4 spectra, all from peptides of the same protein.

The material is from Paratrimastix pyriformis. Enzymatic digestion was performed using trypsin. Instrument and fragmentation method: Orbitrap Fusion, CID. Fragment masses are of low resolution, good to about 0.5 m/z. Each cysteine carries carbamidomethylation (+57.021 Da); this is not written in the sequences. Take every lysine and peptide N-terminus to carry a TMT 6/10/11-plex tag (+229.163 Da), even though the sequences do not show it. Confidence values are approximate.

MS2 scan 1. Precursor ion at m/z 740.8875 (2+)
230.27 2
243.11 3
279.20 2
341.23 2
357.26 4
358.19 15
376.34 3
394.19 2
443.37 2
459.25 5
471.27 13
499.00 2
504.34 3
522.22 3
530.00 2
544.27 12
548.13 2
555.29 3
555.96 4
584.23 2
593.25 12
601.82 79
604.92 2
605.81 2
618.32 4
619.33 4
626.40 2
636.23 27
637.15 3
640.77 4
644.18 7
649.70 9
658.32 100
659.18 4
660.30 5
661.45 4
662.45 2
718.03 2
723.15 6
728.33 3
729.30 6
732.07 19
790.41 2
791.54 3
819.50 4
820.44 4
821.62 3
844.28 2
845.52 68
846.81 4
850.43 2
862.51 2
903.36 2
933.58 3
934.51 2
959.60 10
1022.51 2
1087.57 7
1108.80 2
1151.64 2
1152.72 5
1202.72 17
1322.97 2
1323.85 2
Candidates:
1. TQCLINQDLF, 99%
What each peak is: y2 = 279.20; y3 = 394.19; y4 = 522.22; y5 = 636.23; y8 = 1022.51; b2 = 459.25; b5 = 845.52; b6 = 959.60; b7 = 1087.57; b8 = 1202.72; y3-H2O = 376.34; y4-H2O = 504.34; y5-H2O = 618.32; precursor-H2O++ = 732.07; y5 13C = 637.15

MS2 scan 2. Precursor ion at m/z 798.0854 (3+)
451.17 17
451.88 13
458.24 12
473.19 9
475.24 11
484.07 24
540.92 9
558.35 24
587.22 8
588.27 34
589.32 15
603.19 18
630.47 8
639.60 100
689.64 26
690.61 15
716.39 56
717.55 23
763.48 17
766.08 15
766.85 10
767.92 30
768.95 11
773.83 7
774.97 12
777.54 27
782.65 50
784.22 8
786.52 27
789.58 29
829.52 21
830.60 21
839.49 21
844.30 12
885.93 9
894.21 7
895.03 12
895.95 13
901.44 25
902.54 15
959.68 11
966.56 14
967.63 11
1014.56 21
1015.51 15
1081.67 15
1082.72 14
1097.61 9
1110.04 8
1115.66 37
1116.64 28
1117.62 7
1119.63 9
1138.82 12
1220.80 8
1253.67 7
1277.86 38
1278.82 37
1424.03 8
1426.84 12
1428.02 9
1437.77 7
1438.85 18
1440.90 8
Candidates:
1. NEDQQGLTPVDHLLQTQAR, 99%
What each peak is: y4 = 475.24; y7 = 829.52; y8 = 966.56; y9 = 1081.67; y11 = 1277.86; y11++ = 639.60; y14++ = 774.97; b2 = 473.19; b3 = 588.27; b5 = 844.30; b6 = 901.44; b7 = 1014.56; b8 = 1115.66; b11 = 1426.84; b12++ = 782.65; b14++ = 895.95; b15++ = 959.68; b18++ = 1110.04; y4-NH3 = 458.24; y11-H2O++ = 630.47; y14-H2O++ = 766.08; y16-H2O++ = 894.21; b8-H2O = 1097.61; y6 or b4 = 716.39; b3 13C = 589.32; b6 13C = 902.54; b7 13C = 1015.51; b8 13C = 1116.64; y11 13C = 1278.82; b11 13C = 1428.02

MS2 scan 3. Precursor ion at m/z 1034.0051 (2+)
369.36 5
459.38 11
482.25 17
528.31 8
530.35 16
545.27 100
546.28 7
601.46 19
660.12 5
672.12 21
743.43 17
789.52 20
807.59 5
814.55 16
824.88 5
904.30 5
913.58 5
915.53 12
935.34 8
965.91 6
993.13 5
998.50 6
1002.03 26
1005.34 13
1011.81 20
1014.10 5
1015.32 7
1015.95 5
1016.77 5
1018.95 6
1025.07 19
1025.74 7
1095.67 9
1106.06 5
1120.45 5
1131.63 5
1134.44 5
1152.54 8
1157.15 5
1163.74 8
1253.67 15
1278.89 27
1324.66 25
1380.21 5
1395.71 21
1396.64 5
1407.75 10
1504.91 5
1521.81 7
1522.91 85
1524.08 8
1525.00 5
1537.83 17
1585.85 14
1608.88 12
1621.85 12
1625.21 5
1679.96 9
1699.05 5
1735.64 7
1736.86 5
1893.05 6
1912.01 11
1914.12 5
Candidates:
1. SAAAAAAATFTDEDPLCR, 99%
What each peak is: y4 = 545.27; y6 = 789.52; y7 = 904.30; y8 = 1005.34; y9 = 1152.54; y10 = 1253.67; y11 = 1324.66; y12 = 1395.71; y14 = 1537.83; y15 = 1608.88; y16 = 1679.96; b3 = 459.38; b4 = 530.35; b5 = 601.46; b7 = 743.43; b8 = 814.55; b9 = 915.53; b11 = 1163.74; b12 = 1278.89; b13 = 1407.75; b14 = 1522.91; b17 = 1893.05; y4-NH3 = 528.31; y9-H2O = 1134.44; b14-H2O = 1504.91; precursor-H2O++ = 1025.07; y4 13C = 546.28; y12 13C = 1396.64; b14 13C = 1524.08

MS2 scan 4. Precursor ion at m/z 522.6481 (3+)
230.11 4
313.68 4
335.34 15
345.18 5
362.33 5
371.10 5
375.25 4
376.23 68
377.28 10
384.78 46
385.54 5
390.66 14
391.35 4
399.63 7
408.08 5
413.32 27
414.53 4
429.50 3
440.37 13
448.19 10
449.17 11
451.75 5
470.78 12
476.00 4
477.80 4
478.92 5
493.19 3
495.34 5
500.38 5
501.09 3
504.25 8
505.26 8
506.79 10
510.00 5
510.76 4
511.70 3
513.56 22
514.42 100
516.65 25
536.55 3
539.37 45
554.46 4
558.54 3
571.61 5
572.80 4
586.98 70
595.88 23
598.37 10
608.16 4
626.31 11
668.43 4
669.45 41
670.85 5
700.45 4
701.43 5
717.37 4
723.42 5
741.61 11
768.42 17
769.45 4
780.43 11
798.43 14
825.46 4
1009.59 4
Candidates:
1. ALLAAVGDSYK, 99%
What each peak is: y1 = 376.23; y2 = 539.37; y3 = 626.31; y3++ = 313.68; y5 = 798.43; y5++ = 399.63; y6++ = 449.17; b4 = 598.37; b5 = 669.45; b5++ = 335.34; b6 = 768.42; b6++ = 384.78; b7 = 825.46; b7++ = 413.32; b8++ = 470.78; b9++ = 514.42; b10++ = 595.88; y4-H2O = 723.42; y5-H2O = 780.43; y5-H2O++ = 390.66; y6-H2O++ = 440.37; b9-H2O = 1009.59; b10-H2O++ = 586.98; precursor-H2O+++ = 516.65; y1 13C = 377.28; b6 13C = 769.45

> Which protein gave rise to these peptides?
Ankyrin repeat protein (PAPYR_10338, A0ABQ8U654).